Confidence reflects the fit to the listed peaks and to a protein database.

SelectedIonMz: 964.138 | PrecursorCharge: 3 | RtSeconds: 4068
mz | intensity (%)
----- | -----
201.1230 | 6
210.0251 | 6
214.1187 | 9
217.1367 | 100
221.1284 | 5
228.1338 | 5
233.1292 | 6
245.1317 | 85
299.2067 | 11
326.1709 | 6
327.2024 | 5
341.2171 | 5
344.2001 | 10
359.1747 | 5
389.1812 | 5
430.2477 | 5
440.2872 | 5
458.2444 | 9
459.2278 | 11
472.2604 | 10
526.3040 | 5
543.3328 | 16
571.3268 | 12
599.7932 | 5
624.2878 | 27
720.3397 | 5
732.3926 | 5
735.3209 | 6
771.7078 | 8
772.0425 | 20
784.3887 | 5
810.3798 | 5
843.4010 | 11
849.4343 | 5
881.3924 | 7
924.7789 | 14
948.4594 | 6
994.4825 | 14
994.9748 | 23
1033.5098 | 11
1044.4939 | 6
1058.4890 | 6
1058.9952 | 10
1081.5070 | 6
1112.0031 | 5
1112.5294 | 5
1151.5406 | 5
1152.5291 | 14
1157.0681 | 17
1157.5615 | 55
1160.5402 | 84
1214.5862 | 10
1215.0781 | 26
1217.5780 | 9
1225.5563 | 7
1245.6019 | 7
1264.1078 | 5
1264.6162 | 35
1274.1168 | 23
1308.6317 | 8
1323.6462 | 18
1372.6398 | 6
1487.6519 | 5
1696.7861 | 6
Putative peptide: LMVGGLPGNVSQHLDFGSSLEQPQGHW
Match probability: 99%
Calculated monoisotopic mass: 2889.3868 Da
Cleavages seen: 13 of 26
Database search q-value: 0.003
Neutral mass: 2889.392 Da
Peptide ends: one end was not made by the enzyme
Residues the ladder does not order: L1-M2, G8-L14, G17-S18, E21-Q22, P23-W27
Interpreted peaks:
int SL	201.1230
int NV	214.1187
a2	217.1367
int GGL	228.1338
b2	245.1317
int VGGL	327.2024
b3	344.2001
a5	430.2477
b5	458.2444
a6	543.3328
b6	571.3268
y5	624.2878
y6-NH3	735.3209
y7	881.3924
y8	994.4825
y9	1081.5070
y20(2+)	1112.0031
y21-H2O(2+)	1151.5406
y21(2+)	1160.5402
y11	1225.5563
y23(2+)	1245.6019
y24(2+)	1274.1168
y25(2+)	1323.6462
y12	1372.6398
y13	1487.6519

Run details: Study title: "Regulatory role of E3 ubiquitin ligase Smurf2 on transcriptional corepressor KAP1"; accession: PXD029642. Species: Homo sapiens. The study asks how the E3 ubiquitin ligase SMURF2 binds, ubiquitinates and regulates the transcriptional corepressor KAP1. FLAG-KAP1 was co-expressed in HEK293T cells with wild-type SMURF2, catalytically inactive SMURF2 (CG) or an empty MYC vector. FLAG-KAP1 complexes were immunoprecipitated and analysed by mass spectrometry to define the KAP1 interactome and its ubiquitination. Sample conditions: strain: HEK293T; material: cells; genotype: FLAG-KAP1 overexpression. For digestion, trypsin was used. Acquisition: HCD on Q Exactive.